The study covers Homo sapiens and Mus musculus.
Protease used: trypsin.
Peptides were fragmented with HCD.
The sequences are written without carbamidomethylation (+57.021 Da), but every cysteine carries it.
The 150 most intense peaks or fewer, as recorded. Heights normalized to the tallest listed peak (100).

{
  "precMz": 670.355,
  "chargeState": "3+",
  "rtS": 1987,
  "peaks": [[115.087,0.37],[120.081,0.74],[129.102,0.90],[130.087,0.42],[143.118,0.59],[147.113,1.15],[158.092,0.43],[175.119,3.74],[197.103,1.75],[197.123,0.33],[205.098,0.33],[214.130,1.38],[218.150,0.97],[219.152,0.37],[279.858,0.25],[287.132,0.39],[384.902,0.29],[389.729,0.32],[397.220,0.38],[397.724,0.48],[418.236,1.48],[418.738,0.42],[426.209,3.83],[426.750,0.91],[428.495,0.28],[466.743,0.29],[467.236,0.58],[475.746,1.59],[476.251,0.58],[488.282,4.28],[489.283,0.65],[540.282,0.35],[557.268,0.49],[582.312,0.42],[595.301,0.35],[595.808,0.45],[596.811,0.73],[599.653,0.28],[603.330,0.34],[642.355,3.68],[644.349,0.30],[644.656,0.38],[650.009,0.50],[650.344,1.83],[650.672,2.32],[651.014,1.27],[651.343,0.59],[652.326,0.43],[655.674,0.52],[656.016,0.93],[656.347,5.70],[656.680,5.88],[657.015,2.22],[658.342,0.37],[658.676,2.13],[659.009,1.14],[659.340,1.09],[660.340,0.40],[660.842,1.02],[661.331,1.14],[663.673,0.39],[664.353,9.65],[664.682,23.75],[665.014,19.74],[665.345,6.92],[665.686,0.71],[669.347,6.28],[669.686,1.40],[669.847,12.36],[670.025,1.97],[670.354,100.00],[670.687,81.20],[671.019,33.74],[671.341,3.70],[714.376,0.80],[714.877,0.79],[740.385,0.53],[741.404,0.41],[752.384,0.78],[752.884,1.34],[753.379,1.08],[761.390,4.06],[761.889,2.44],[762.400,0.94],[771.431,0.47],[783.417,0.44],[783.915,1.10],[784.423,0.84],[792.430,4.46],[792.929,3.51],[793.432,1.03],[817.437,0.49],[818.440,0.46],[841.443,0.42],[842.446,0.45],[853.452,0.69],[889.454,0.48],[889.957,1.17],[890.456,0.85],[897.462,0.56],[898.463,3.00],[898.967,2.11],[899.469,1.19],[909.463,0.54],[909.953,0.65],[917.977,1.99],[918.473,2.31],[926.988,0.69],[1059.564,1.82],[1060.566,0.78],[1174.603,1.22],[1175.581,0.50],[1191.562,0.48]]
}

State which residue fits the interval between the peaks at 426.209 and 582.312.
Measured gap 156.103 versus residue mass 156.101: a match to arginine (R).

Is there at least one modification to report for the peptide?
No, nothing to report.

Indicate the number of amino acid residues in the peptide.
The peptide has 17 residues.

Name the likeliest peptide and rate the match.
GRPDRPRDLELTDLAER (0.99)

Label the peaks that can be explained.
158.092  y1-NH3
175.119  y1
197.103  b2-NH3
205.098  b4-NH3^2
214.130  b2
287.132  y2-NH3
418.236  b7^2
418.738  b7^2+i
426.209  b4
466.743  b8-H2O^2
467.236  b8-NH3^2
475.746  b8^2
476.251  b8^2+i
488.282  y4
489.283  y4+i
582.312  b5
596.811  b10^2
644.349  b11-H2O^2
651.343  y16^3
664.353  p-H2O^3
664.682  p-NH3^3
665.014  p-NH3^3+i
665.345  p-NH3^3+2i
665.686  p-NH3^3+3i
670.354  p^3
670.687  p^3+i
671.019  p^3+2i
714.376  y12^2
714.877  y12^2+i
752.384  b13-H2O^2
752.884  b13-NH3^2
753.379  b13-NH3^2+i
761.390  b13^2
761.889  b13^2+i
783.417  y13-H2O^2
783.915  y13-NH3^2
784.423  y13-NH3^2+i
792.430  y13^2
792.929  y13^2+i
793.432  y13^2+2i
817.437  y7
818.440  y7+i
853.452  b15^2
889.454  y15-H2O^2
889.957  y15-NH3^2
890.456  y15-NH3^2+i
898.463  y15^2
898.967  y15^2+i
899.469  y15^2+2i
909.463  b16-NH3^2
917.977  b16^2
918.473  b16^2+i
1059.564  y9
1060.566  y9+i
1174.603  y10
1175.581  b10-NH3